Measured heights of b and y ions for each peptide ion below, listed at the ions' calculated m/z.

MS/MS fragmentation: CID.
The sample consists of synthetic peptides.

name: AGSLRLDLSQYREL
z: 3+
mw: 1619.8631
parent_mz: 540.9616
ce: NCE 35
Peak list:
[216.098,5] (b3)
[243.145,4] (b5++)
[261.145,2] (y2)
[290.658,4] (y4++)
[299.687,2] (b6++)
[329.182,2] (b4)
[354.687,20] (y5++)
[357.201,9] (b7++)
[398.203,41] (y6++)
[413.743,21] (b8++)
[417.246,24] (y3)
[454.745,13] (y7++)
[457.259,29] (b9++)
[485.283,13] (b5)
[512.259,56] (y8++)
[521.288,43] (b10++)
[568.801,4] (y9++)
[580.309,100] (y4)
[598.367,4] (b6)
[602.820,15] (b11++)
[646.852,16] (y10++)
[680.870,24] (b12++)
[703.394,17] (y11++)
[708.367,63] (y5)
[713.394,19] (b7)
[745.392,55] (b13++)
[746.910,38] (y12++)
[775.420,20] (y13++)
[795.400,29] (y6)
[826.478,30] (b8)
[908.484,4] (y7)
[913.510,11] (b9)
[1023.511,1] (y8)
[1041.569,2] (b10)

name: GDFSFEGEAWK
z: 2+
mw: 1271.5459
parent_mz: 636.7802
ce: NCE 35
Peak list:
[320.124,12] (b3)
[333.192,23] (y2)
[404.229,31] (y3)
[407.156,21] (b4)
[433.706,2] (y7++)
[533.272,15] (y4)
[550.756,99] (y9++)
[554.225,25] (b5)
[590.293,93] (y5)
[608.269,2] (y10++)
[683.267,42] (b6)
[719.336,97] (y6)
[740.289,8] (b7)
[866.404,100] (y7)
[869.331,23] (b8)
[940.368,25] (b9)
[953.436,76] (y8)
[1100.505,8] (y9)
[1126.448,61] (b10)

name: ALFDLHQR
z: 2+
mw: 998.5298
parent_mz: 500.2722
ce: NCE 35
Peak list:
[175.119,3] (y1)
[185.128,9] (b2)
[277.164,4] (y4++)
[303.178,21] (y2)
[332.197,3] (b3)
[334.677,3] (y5++)
[408.212,100] (y6++)
[413.216,3] (b7++)
[440.236,28] (y3)
[447.224,12] (b4)
[464.754,12] (y7++)
[553.320,20] (y4)
[560.308,6] (b5)
[668.347,34] (y5)
[697.367,14] (b6)
[815.416,45] (y6)
[825.425,5] (b7)

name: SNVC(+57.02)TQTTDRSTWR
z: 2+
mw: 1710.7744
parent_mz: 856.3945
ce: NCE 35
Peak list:
[301.151,5] (b3)
[361.198,4] (y2)
[461.181,5] (b4)
[462.246,6] (y3)
[511.754,2] (y8++)
[549.278,42] (y4)
[562.229,5] (b5)
[575.784,5] (y9++)
[582.259,2] (b10++)
[626.307,8] (y10++)
[676.299,2] (b12++)
[690.288,7] (b6)
[705.379,100] (y5)
[706.323,41] (y11++)
[755.857,16] (y12++)
[769.339,2] (b13++)
[791.335,6] (b7)
[812.878,22] (y13++)
[820.406,11] (y6)
[892.383,2] (b8)
[1007.410,17] (b9)
[1022.501,2] (y8)
[1150.560,1] (y9)
[1163.511,9] (b10)
[1250.543,3] (b11)
[1251.608,2] (y10)
[1351.591,14] (b12)
[1510.707,7] (y12)
[1537.670,11] (b13)

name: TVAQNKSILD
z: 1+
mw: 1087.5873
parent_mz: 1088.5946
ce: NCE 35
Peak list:
[400.219,4] (b4)
[514.262,7] (b5)
[575.340,10] (y5)
[642.357,37] (b6)
[689.383,12] (y6)
[729.389,29] (b7)
[817.441,4] (y7)
[842.473,68] (b8)
[888.479,21] (y8)
[955.557,100] (b9)

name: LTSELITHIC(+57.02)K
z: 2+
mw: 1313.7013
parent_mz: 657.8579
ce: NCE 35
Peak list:
[215.139,9] (b2)
[302.171,3] (b3)
[307.143,38] (y2)
[386.213,3] (y6++)
[420.228,37] (y3)
[431.214,18] (b4)
[442.755,14] (y7++)
[448.248,2] (b8++)
[504.790,2] (b9++)
[507.276,8] (y8++)
[544.298,29] (b5)
[550.792,82] (y9++)
[557.286,51] (y4)
[584.805,5] (b10++)
[601.316,66] (y10++)
[758.429,6] (b7)
[771.418,100] (y6)
[884.502,58] (y7)
[895.488,20] (b8)
[1008.572,40] (b9)
[1013.545,22] (y8)
[1100.577,63] (y9)
[1168.603,23] (b10)
[1201.625,4] (y10)

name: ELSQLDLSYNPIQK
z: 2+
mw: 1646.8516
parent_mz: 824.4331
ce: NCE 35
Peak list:
[275.171,4] (y2)
[330.166,1] (b3)
[388.255,2] (y3)
[425.227,2] (y7++)
[458.225,4] (b4)
[485.308,77] (y4)
[539.282,3] (y9++)
[571.309,14] (b5)
[595.824,1] (y10++)
[599.351,54] (y5)
[659.854,5] (y11++)
[686.336,13] (b6)
[703.370,19] (y12++)
[759.912,4] (y13++)
[762.414,56] (y6)
[799.420,33] (b7)
[849.446,100] (y7)
[886.452,17] (b8)
[962.531,33] (y8)
[1049.515,17] (b9)
[1077.557,70] (y9)
[1163.558,42] (b10)
[1190.642,25] (y10)
[1260.611,3] (b11)
[1318.700,5] (y11)
[1373.695,8] (b12)
[1405.732,4] (y12)
[1501.753,19] (b13)

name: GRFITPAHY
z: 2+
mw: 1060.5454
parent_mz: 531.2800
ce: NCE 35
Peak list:
[182.081,2] (y1)
[214.130,1] (b2)
[319.140,24] (y2)
[361.198,2] (b3)
[372.214,2] (b7++)
[390.177,2] (y3)
[440.743,100] (b8++)
[474.282,7] (b4)
[487.230,18] (y4)
[502.769,2] (y8++)
[575.330,19] (b5)
[588.278,5] (y5)
[743.420,79] (b7)
[848.430,3] (y7)
[880.479,3] (b8)

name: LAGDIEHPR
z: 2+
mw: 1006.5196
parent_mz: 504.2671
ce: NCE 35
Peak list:
[175.119,5] (y1)
[185.128,11] (b2)
[242.150,7] (b3)
[269.640,2] (y4++)
[272.172,44] (y2)
[326.182,5] (y5++)
[357.177,21] (b4)
[383.696,3] (y6++)
[409.231,34] (y3)
[412.206,100] (y7++)
[417.211,1] (b8++)
[447.725,68] (y8++)
[470.261,9] (b5)
[538.273,42] (y4)
[599.304,8] (b6)
[651.357,24] (y5)
[736.362,36] (b7)
[766.384,10] (y6)
[823.406,44] (y7)
[894.443,7] (y8)

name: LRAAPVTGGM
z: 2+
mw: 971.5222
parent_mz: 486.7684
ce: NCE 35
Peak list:
[150.058,13] (y1)
[207.080,15] (y2)
[264.101,20] (y3)
[270.192,4] (b2)
[341.230,5] (b3)
[355.221,3] (b7++)
[365.149,52] (y4)
[383.732,8] (b8++)
[412.267,100] (b4)
[430.226,3] (y9++)
[464.217,6] (y5)
[509.319,2] (b5)
[561.270,44] (y6)
[608.388,66] (b6)
[632.307,2] (y7)
[703.344,4] (y8)
[709.436,49] (b7)
[766.457,26] (b8)
[823.478,42] (b9)

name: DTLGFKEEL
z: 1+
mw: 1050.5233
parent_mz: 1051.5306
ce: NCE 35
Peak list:
[387.187,8] (b4)
[518.282,32] (y4)
[534.256,30] (b5)
[662.351,8] (b6)
[665.350,16] (y5)
[722.372,34] (y6)
[791.393,77] (b7)
[835.456,26] (y7)
[920.436,100] (b8)
[936.504,66] (y8)

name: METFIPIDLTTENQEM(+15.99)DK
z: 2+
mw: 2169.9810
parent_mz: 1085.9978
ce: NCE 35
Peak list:
[362.138,2] (b3)
[509.206,3] (b4)
[622.291,10] (b5)
[775.356,7] (y13++)
[780.319,5] (y6)
[832.427,4] (b7)
[909.362,3] (y7)
[947.454,2] (b8)
[1010.410,6] (y8)
[1060.538,2] (b9)
[1111.457,7] (y9)
[1161.586,2] (b10)
[1224.541,6] (y10)
[1339.568,8] (y11)
[1391.676,2] (b12)
[1452.652,2] (y12)
[1549.705,100] (y13)
[1662.789,3] (y14)